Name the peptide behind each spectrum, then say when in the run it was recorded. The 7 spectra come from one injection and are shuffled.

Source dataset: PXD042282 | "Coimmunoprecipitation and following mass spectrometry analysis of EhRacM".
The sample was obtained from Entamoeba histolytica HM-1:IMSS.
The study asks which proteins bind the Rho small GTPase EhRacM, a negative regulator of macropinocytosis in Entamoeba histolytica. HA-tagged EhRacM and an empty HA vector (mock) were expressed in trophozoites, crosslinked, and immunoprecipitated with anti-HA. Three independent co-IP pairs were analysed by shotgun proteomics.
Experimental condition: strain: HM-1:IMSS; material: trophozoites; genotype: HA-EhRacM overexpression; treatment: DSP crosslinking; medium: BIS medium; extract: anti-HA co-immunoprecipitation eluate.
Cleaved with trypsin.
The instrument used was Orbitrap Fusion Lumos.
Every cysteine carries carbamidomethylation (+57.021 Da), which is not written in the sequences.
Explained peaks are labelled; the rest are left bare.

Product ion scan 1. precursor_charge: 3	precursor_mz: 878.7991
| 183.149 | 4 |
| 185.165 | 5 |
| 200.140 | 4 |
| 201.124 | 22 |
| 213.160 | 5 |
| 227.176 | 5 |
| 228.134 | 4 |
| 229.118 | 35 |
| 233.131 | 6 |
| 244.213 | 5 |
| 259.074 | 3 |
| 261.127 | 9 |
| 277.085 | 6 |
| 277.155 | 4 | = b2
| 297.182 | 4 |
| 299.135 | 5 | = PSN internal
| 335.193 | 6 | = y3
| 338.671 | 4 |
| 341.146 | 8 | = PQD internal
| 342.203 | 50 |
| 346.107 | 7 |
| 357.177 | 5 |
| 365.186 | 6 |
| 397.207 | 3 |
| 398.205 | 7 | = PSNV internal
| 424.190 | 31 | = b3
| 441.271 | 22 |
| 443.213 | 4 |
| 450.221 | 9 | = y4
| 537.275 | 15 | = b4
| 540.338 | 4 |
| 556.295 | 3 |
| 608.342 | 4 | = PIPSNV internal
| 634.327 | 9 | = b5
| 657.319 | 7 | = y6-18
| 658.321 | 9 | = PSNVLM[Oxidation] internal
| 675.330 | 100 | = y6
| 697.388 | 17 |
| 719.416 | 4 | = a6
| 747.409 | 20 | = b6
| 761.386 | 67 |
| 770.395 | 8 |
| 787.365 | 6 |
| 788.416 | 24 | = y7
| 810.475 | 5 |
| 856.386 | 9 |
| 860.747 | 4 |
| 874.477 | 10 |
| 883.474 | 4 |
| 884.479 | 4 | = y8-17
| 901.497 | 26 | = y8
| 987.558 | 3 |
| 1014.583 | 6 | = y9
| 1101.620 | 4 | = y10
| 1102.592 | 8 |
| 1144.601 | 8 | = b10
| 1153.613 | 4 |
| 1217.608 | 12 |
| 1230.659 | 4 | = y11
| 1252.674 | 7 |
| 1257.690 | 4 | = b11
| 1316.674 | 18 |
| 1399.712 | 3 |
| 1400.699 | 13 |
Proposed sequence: YLM[Oxidation]LPIPSNVLM[Oxidation]ESIIIPQDTSK (almost certain, 99%)
Recorded at 88.0 min

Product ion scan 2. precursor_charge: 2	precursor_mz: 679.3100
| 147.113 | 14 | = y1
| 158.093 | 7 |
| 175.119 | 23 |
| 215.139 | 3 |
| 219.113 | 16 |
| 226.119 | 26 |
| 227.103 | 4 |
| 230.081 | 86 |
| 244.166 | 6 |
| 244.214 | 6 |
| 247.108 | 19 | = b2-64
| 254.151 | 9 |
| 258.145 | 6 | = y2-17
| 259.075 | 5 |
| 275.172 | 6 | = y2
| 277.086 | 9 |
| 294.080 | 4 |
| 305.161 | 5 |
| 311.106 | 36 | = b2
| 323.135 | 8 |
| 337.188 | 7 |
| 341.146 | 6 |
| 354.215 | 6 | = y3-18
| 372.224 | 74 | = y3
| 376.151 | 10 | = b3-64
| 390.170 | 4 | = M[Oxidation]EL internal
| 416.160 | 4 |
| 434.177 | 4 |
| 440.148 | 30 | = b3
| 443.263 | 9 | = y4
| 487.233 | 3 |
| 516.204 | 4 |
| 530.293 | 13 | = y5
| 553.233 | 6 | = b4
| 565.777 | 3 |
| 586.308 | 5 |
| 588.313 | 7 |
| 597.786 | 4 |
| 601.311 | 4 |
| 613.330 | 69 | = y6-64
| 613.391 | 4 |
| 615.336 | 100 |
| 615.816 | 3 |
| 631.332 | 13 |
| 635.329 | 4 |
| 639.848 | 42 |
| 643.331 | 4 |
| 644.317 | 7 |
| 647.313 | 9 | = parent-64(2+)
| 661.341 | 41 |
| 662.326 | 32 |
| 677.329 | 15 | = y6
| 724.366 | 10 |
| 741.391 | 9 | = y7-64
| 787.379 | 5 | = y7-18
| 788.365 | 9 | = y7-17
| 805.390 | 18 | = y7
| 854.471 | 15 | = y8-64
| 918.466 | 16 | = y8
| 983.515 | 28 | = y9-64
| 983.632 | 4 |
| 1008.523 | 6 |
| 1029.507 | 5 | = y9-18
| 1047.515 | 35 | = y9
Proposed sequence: YM[Oxidation]ELQM[Oxidation]SAPQK (almost certain, 99%)
Recorded at 31.7 min

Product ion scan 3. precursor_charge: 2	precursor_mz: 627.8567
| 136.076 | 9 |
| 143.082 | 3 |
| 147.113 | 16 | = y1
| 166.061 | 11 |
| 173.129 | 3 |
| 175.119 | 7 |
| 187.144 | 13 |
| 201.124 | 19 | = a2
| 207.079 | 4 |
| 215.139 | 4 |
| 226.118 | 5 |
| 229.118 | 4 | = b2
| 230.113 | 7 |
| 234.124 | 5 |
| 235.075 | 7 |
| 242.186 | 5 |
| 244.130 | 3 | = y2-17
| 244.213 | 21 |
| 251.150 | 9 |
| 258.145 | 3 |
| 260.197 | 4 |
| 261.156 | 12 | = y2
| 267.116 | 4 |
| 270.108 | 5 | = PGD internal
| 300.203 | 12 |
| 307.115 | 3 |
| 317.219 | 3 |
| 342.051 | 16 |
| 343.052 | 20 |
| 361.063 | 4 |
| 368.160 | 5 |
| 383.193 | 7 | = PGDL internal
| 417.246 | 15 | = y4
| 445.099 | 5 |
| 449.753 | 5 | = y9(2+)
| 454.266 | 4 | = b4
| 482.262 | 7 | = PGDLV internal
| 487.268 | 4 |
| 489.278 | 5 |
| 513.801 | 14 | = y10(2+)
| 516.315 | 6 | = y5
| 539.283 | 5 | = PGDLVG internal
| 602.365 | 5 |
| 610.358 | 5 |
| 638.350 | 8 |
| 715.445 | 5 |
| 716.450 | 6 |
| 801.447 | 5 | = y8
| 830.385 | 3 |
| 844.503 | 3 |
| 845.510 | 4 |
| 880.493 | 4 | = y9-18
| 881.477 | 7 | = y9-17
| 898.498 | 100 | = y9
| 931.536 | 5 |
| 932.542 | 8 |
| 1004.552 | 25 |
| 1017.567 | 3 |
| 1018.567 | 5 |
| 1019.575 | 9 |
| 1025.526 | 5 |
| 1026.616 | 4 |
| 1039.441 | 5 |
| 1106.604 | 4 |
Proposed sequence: DLKPGDLVGVNK (almost certain, 99%)
Likely also present: M[Oxidation]SSSQLINSIR, charge 2, m/z 626.32; its peaks: 175.12 y1 | 235.08 b2 | 489.28 y4 | 602.37 y5 | 715.45 y6 | 1017.57 y9
Recorded at 50.3 min

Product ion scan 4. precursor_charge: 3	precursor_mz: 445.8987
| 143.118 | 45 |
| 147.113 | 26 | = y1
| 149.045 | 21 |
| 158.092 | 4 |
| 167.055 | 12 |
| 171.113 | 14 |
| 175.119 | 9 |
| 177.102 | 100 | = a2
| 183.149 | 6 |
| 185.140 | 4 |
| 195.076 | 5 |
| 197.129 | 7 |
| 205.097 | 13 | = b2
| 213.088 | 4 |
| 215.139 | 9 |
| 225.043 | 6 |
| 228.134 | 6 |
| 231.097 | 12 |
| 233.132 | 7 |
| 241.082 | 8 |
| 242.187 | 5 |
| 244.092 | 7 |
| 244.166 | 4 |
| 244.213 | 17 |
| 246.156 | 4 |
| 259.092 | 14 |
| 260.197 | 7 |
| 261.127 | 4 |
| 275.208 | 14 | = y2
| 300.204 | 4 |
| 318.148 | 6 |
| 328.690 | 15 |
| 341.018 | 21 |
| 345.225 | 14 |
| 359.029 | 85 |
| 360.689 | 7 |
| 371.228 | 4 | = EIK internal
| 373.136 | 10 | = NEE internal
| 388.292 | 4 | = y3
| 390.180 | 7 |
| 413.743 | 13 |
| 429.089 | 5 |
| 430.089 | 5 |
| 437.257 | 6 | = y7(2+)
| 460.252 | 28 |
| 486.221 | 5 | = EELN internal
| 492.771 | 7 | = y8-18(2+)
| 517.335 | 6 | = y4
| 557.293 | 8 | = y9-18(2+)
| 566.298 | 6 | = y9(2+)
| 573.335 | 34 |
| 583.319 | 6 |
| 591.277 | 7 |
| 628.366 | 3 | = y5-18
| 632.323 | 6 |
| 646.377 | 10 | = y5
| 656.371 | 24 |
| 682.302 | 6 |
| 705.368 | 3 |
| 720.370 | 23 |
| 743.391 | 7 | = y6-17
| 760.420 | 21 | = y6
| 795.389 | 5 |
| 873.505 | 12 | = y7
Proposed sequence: GFEELNEEIKK (almost certain, 99%)
Likely also present: GLM[Oxidation]IDVAR, charge 2, m/z 445.74; its peaks: 171.11 b2 | 175.12 y1 | 246.16 y2 | 318.15 b3 | 345.23 y3 | 460.25 y4 | 573.34 y5 | 720.37 y6
Recorded at 48.4 min

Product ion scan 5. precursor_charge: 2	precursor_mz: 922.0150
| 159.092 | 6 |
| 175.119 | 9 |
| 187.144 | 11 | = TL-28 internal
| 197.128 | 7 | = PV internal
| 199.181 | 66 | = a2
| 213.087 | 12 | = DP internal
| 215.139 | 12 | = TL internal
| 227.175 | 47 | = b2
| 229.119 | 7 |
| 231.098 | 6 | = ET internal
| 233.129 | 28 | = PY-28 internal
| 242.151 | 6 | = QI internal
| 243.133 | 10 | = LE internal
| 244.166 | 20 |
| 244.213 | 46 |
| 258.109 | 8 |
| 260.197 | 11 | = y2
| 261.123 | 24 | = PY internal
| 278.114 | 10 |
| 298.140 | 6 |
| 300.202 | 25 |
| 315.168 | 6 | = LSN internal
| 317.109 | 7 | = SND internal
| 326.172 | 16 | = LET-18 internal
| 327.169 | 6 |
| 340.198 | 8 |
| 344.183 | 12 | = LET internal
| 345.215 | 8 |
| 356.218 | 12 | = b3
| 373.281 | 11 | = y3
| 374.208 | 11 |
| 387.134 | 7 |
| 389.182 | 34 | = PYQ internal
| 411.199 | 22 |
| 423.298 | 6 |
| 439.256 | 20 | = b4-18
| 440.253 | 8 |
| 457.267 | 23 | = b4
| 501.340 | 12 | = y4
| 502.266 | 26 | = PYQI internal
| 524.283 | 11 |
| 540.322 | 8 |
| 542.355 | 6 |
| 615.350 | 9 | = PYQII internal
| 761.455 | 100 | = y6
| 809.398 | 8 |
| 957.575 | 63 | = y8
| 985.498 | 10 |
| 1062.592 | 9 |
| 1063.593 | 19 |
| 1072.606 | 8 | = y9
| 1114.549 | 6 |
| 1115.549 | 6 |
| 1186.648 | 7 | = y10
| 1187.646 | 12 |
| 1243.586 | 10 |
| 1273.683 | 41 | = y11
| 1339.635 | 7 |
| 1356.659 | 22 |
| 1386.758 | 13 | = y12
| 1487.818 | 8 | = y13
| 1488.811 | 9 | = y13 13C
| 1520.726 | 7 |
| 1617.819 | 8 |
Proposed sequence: LLETLSNDPVPYQIIK (almost certain, 99%)
Recorded at 73.8 min

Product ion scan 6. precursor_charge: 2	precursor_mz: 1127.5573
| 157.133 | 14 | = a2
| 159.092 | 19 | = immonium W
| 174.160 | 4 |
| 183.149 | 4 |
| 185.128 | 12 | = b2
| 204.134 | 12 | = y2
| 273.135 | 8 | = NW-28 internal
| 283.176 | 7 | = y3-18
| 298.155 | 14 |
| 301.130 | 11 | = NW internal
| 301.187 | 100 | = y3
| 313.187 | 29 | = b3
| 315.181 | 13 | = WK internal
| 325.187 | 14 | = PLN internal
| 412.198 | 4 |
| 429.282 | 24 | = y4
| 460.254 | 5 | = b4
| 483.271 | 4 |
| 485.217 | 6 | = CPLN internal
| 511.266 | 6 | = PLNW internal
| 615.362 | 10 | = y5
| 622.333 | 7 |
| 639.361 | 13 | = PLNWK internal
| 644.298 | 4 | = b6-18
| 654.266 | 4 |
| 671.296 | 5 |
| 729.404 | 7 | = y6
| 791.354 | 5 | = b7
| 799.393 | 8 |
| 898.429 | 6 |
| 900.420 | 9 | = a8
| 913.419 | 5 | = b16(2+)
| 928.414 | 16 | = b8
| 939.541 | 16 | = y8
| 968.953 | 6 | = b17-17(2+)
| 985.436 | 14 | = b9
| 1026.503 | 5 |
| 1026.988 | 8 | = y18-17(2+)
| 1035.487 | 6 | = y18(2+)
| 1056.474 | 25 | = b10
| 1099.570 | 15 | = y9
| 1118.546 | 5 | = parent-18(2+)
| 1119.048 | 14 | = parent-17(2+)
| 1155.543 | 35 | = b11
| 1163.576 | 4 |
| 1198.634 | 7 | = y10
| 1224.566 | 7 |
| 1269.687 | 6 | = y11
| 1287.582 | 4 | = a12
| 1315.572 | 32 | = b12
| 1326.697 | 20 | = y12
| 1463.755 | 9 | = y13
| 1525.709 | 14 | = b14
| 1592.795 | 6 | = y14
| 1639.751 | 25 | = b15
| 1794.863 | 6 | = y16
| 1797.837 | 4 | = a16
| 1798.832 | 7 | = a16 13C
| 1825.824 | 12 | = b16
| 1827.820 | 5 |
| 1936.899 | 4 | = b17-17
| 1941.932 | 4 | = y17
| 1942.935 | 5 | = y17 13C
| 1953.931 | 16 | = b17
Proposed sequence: AIQFSDEHGAVCPLNWKPGK (almost certain, 99%)
Recorded at 60.7 min

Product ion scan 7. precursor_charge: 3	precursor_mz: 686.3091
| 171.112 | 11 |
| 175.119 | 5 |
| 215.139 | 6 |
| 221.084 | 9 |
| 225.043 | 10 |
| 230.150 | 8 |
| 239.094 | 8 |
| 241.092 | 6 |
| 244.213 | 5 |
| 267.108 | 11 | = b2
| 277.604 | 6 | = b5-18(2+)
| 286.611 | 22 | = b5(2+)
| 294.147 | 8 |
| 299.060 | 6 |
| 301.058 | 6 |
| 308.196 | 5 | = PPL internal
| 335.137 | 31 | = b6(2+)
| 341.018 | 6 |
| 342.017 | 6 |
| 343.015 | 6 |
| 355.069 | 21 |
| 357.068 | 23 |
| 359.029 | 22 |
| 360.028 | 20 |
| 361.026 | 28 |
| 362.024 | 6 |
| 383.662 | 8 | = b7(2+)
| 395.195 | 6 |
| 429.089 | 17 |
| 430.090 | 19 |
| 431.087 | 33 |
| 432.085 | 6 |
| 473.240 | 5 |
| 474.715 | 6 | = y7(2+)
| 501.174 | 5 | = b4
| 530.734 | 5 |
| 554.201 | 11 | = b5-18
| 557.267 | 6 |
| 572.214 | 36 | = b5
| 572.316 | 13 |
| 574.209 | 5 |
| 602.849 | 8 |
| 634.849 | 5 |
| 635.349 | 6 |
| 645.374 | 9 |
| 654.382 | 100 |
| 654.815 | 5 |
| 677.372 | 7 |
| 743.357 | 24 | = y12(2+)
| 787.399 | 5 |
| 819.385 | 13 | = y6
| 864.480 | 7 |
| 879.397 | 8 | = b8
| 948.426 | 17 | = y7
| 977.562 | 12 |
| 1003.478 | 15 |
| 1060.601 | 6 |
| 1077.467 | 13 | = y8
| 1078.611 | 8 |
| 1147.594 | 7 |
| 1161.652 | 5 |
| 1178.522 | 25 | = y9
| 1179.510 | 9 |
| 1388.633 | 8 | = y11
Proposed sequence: HEM[Oxidation]SAPPLTEEEEEREK (almost certain, 99%)
Recorded at 32.0 min